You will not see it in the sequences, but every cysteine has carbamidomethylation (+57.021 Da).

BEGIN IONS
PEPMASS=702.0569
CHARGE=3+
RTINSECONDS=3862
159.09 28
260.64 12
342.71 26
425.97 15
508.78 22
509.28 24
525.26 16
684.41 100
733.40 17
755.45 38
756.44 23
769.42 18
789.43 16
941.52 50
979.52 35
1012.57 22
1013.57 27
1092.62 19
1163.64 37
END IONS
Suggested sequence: GGVGLALAPGGQ(deam)IAWAPVIAER [highly likely]
Modified residues: deamidation on Q12; Error: +0.6 ppm; Intensity explained: 73%; Backbone bonds with an ion: 6 of 21; Protein match: Lipoprotein LpqB (FEAC_19450, A0A0D8FST7); Protein positions: 86-107; Taxon: Ferrimicrobium acidiphilum; Precursor neutral mass: 2103.149 Da
Peaks accounted for: immonium W 159.09, y6^2 342.71, y6 684.41, y14^2 733.40, y7 755.45, y8 941.52, b12 979.52, y9 1012.57, y9+i 1013.57, b13 1092.62, b14 1163.64

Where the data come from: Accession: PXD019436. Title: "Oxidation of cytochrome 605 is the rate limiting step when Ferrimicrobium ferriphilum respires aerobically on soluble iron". organism=Ferrimicrobium acidiphilum DSM 19497. Recorded for this sample: strain: DSM 19497; material: cells. Digestion enzyme: trypsin. Fragmentation by HCD; spectra measured on Orbitrap Fusion.